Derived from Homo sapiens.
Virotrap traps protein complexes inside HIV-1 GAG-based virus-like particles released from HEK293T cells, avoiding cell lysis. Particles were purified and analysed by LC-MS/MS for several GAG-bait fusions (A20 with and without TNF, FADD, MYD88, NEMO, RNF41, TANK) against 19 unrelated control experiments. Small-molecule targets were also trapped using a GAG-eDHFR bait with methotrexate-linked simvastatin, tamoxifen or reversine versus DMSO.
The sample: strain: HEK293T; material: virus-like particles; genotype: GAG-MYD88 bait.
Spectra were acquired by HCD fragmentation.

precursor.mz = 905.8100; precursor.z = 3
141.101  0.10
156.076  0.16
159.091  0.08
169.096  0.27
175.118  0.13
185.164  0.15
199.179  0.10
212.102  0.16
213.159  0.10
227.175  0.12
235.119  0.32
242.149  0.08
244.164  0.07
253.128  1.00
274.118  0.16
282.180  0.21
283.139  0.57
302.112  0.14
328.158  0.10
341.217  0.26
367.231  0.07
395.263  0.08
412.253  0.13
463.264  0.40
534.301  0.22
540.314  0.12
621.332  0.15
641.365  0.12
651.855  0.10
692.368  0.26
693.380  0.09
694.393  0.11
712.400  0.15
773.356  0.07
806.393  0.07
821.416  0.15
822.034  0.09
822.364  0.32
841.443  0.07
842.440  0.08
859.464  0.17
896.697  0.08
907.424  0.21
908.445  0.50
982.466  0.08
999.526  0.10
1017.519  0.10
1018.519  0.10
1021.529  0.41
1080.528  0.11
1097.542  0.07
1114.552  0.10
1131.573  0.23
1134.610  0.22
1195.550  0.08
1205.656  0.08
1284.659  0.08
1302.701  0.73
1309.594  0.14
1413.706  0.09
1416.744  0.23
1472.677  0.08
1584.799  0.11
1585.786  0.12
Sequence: VIQAQTAFSANPANPAILSEASAPIPH
Confidence in the match: confident
Mods: none
Bond coverage: 21 of 26
From protein: Syntenin-1 (SDCBP, O00560)
Annotated peaks: 141.101 PA-CO internal | 156.076 y(1) | 169.096 PA internal | 185.164 a(2) | 199.179 IL-CO internal | 212.102 NP internal | 213.159 b(2) | 227.175 IL internal | 235.119 y(2)-H2O | 242.149 IQ internal | 253.128 y(2) | 282.180 PAI internal | 283.139 ANP internal | 328.158 QAQ internal | 341.217 b(3) | 395.263 PAIL internal | 412.253 b(4) | 463.264 y(4) | 534.301 y(5) | 540.314 b(5) | 621.332 y(6) | 641.365 b(6) | 651.855 y(13)(2+) | 692.368 y(7) | 694.393 b(7)-H2O | 712.400 b(7) | 821.416 y(8) | 842.440 b(8)-NH3 | 859.464 b(8) | 908.445 y(9) | 999.526 b(10)-H2O | 1021.529 y(10) | 1114.552 b(11)-NH3 | 1131.573 b(11) | 1134.610 y(11) | 1205.656 y(12) | 1302.701 y(13) | 1413.706 b(14) | 1416.744 y(14)